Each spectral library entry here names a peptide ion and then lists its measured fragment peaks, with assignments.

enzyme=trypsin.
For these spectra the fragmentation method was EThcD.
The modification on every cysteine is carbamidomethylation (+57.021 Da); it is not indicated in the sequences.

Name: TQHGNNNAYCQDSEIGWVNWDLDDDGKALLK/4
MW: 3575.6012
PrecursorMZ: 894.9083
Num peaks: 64
178.316 100
178.322 39
223.614 13
314.207 14
669.306 23 c6
696.856 14
718.716 22
753.388 27
783.349 26 c7
798.072 12
838.969 72
843.466 12 z8
884.151 20
886.437 15 z15 2+
887.447 21
889.404 15
914.950 16 z16 2+
922.960 25 y16 2+
971.496 14 z17 2+
1017.448 18 c9
1036.014 30 z18 2+
1038.592 38
1046.949 12
1071.579 13 z10
1077.568 38
1079.530 25 z19 2+
1118.017 15
1137.046 16 z20 2+
1149.846 17 c30 3+
1150.180 50 c30 3+ isotope
1168.198 13
1169.998 14
1173.203 44
1196.507 35 c20 2+
1201.074 28 z21 2+
1236.086 23
1254.515 18
1304.649 20
1305.538 18 c11
1320.110 19
1334.103 33
1341.675 26
1342.110 26
1342.725 17
1368.078 19 c23 2+
1392.686 19
1398.135 19 z24 2+
1398.640 38 z24 2+ isotope
1420.562 15 c12
1423.756 34
1425.589 25 c24 2+
1455.157 23 z25 2+
1488.746 15
1507.592 17 c13
1569.203 14 z27 2+
1575.660 55 c27 2+
1598.211 19
1611.179 21 c28 2+
1646.713 15
1658.854 22
1666.247 13 z29 2+
1703.757 12
1743.924 34
1806.740 16 c16
Reliability: 0.99

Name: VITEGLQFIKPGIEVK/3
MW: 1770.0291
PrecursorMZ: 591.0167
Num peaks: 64
148.508 11
178.312 11
178.321 31
185.164 10 a2
213.159 21 b2
230.162 10 z2
299.171 8 internal GLQ
300.191 11
359.205 7 z3
460.252 7
460.276 9 c4
469.294 7
500.243 6
517.296 11 c5
544.299 7
584.959 8
585.014 21 precursor-H2O 3+
585.646 7
588.810 29
593.274 8
597.334 30
630.380 17 c6
656.890 10 z12 2+
657.392 21
664.899 13 y12 2+
707.328 12
714.425 17
721.411 25 z13 2+
738.607 18
738.858 71
739.109 100
742.758 7
744.704 10
754.456 39 z7
758.438 17 c7
779.944 59 y14 2+
787.398 17
789.070 8
804.047 14
821.479 8 c15 2+
834.069 6
905.509 15 c8
977.472 7
984.809 12
985.145 56
1014.608 19 z9
1018.591 34 c9
1030.626 24 y9
1142.667 11 z10
1143.670 15 z10+H
1172.588 7
1176.609 8
1181.613 7
1182.599 6
1183.610 9
1243.736 14 c11
1256.750 6 z11+H
1313.780 14 z12+H
1359.709 8
1413.842 20 c13
1477.719 12
1542.882 15 c14
1543.883 21 c14 isotope
1614.796 7
Reliability: 0.99

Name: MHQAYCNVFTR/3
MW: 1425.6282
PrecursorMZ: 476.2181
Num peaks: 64
148.508 11
173.080 4
178.316 38
178.323 13
217.107 12
229.118 6
242.088 5
269.107 4 b2
273.064 5
286.132 4 c2
358.718 5
382.155 4
396.151 7 b6 2+
398.227 100
398.692 7 y6 2+
399.250 4
414.192 10 c3
423.235 45 y3
453.173 12 b7 2+
470.541 17 precursor-NH3 3+
470.875 17 precursor-NH3 3+ isotope
485.227 4 c4
488.710 12
502.707 41 b8 2+
506.285 8 z4
512.296 8
522.303 6 y4
540.297 5
567.823 6
588.827 13
596.837 69
620.327 16 z5
622.318 5
629.352 7
631.263 4 b5
634.689 5
636.345 14 y5
640.793 5
648.291 7 c5
649.307 10
649.351 4
682.385 4
718.356 4
723.329 12
793.735 4
808.323 19 c6
905.335 8 b7
922.366 10 c7
934.514 9
936.438 13
950.537 4
951.544 13
952.451 5
953.466 15
992.550 6
1014.456 8 z8
1021.432 5 c8
1063.581 8
1142.512 9 z9
1168.502 6 c9
1192.669 4
1193.670 6
1194.675 6
1269.547 23 c10
Reliability: 0.99

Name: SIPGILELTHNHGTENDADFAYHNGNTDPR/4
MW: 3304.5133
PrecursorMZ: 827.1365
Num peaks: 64
178.314 25
178.321 70
272.171 36 y2
471.219 19 y4-NH3
485.308 55 c5
598.392 57 c6
757.333 18 z7
788.714 25
808.923 45 c15 2+
816.392 51
822.397 49
845.850 29 z15 2+
846.353 58 z15 2+ isotope
865.945 83 c16 2+
910.372 24 z16 2+
923.458 27 c17 2+
923.959 40 c17 2+ isotope
941.567 19 c9
958.974 18 c18 2+
959.477 36 c18 2+ isotope
960.894 18 z17 2+
961.396 25 z17 2+ isotope
989.405 35 z18 2+
997.418 27 y18 2+
1012.122 50 b28 3+
1016.487 41 c19 2+
1016.990 61 c19 2+ isotope
1057.936 42 z19 2+
1058.438 72 z19 2+ isotope
1068.832 22
1078.624 51 c10
1082.840 55
1114.958 43 z20 2+
1115.458 73 z20 2+ isotope
1139.051 39
1182.568 25
1192.666 54 c11
1207.070 21 c22 2+
1220.085 20
1240.074 20
1240.570 34
1242.596 34
1275.588 41
1290.552 20 z23 2+
1329.722 28 c12
1332.625 28 c24 2+
1355.072 73 z24 2+
1361.132 52 c25 2+
1363.584 29
1386.747 18 c13
1390.587 17 z12
1411.616 47 z25 2+
1412.113 100 z25 2+ isotope
1418.155 18 c26 2+
1419.159 21
1468.672 36 c27 2+
1487.793 17 c14
1488.796 17 c14 isotope
1575.213 25
1576.650 29 z14
1616.832 21 c15
1617.838 26 c15 isotope
1624.249 26
1690.698 17 z15
Reliability: 0.99